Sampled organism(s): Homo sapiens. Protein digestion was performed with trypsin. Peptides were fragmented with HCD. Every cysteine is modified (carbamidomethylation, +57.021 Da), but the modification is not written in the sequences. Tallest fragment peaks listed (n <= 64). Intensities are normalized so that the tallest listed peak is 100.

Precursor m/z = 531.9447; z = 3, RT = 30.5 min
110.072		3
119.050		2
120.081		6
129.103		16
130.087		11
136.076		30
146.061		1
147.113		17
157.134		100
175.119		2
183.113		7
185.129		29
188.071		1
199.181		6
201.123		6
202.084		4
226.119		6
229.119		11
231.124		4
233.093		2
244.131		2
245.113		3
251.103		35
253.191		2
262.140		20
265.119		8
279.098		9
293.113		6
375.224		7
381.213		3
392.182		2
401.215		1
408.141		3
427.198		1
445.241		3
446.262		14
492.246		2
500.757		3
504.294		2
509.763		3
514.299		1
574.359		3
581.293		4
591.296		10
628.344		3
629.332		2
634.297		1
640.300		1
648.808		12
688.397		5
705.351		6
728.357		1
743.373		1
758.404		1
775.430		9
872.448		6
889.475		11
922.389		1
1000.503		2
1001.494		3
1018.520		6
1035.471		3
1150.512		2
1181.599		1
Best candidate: ALIDYENSNKALDK (0.99)
Modifications: none; Molecular formula: C69H112N18O25; Monoisotopic mass: 1592.8046 Da; Intensity explained: 85%; Bonds covered: 12 of 13; Protein: Sorting nexin-5 (SNX5, Q9Y5X3); Location: 315-328; Species: Homo sapiens; Observed mass: 1592.812 Da; Order taken from the database: A1-L2
Peak labels:
129.103: y1-H2O+
130.087: y1-NH3+
136.076: Imm-Y
147.113: y1+
157.134: a2+
185.129: b2+
201.123: int ID-CO
202.084: int NS
229.119: int ID
244.131: y2-H2O+
245.113: y2-NH3+
251.103: int DY-CO
262.140: y2+
265.119: int YE-CO
279.098: int DY
293.113: int YE
375.224: y3+
392.182: int IDY
401.215: int SNKA
408.141: int DYE
445.241: y8++
446.262: y4+
500.757: y9-H2O++
509.763: y9++
574.359: y5+
591.296: y10++
640.300: y11-NH3++
648.808: y11++
688.397: y6+
705.351: b6+
758.404: y7-NH3+
775.430: y7+
872.448: y8-NH3+
889.475: y8+
1000.503: y9-H2O+
1001.494: y9-NH3+
1018.520: y9+